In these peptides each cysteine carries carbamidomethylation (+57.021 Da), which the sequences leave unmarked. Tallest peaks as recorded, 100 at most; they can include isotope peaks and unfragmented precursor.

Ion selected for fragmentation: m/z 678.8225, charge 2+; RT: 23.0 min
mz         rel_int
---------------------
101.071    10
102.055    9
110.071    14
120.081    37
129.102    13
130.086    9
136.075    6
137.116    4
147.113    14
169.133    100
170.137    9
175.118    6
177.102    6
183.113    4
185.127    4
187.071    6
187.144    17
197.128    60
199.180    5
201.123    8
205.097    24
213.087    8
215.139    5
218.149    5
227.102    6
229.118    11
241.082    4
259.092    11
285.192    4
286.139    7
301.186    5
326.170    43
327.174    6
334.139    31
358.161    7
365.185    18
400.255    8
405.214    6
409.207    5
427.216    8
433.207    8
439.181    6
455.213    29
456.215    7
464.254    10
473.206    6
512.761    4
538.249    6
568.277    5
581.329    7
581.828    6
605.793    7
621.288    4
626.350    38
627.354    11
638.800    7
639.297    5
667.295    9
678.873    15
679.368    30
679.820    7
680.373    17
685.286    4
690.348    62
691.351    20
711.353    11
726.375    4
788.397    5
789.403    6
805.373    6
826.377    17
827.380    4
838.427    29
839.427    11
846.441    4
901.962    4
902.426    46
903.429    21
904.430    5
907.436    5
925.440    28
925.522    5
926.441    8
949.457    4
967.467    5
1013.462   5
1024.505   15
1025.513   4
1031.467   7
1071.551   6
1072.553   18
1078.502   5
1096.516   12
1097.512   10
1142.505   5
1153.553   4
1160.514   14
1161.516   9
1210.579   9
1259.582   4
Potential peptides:
1) PVEEPDPEVM[+15.9949]AK - 99%
Mods: oxidation on M10; Molecular formula: C58H93N13O22S; Precursor error: +1.9 ppm; Matched intensity: 62%; Bond coverage: 10 of 11; From protein: Heterogeneous nuclear ribonucleoprotein R (HNRNPR, O43390); Location: 328-339; Taxon: Homo sapiens; Order not shown by the fragments: P7-E8
Assignments: 147.113 = y1, 218.149 = y2, 365.185 = y3, 464.254 = y4, 690.348 = y6, 805.373 = y7, 902.426 = y8, 1031.467 = y9, 1160.514 = y10, 1259.582 = y11, 197.128 = b2, 326.170 = b3, 455.213 = b4, 667.295 = b6, 129.102 = y1-H2O, 130.086 = y1-NH3, 201.123 = y2-NH3, 301.186 = y3-CH4SO, 400.255 = y4-CH4SO, 626.350 = y6-CH4SO, 838.427 = y8-CH4SO, 967.467 = y9-CH4SO, 1013.462 = y9-H2O, 1096.516 = y10-CH4SO, 1142.505 = y10-H2O, 621.288 = y11-H2O 2+, 169.133 = a2, 427.216 = a4, 639.297 = a6, 213.087 = int PD, 227.102 = int EP, 229.118 = int VE, 241.082 = int EE-H2O, 259.092 = int EE, 358.161 = int VEE, 439.181 = int EPDP, 473.206 = int PEVM[+15.9949], 538.249 = int PDPEV, 685.286 = int PDPEVM[+15.9949], 102.055 = imm(E), 170.137 = a2 13C, 327.174 = b3 13C, 456.215 = b4 13C, 627.354 = y6-CH4SO 13C, 691.351 = y6 13C, 839.427 = y8-CH4SO 13C, 903.429 = y8 13C, 904.430 = y8 13C2, 1097.512 = y10-CH4SO 13C, 1161.516 = y10 13C

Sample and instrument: This sample is of Homo sapiens origin. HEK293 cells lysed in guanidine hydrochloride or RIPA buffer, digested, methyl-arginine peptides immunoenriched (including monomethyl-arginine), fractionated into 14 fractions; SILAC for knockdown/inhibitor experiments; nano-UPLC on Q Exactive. MS2 fragmentation method: HCD.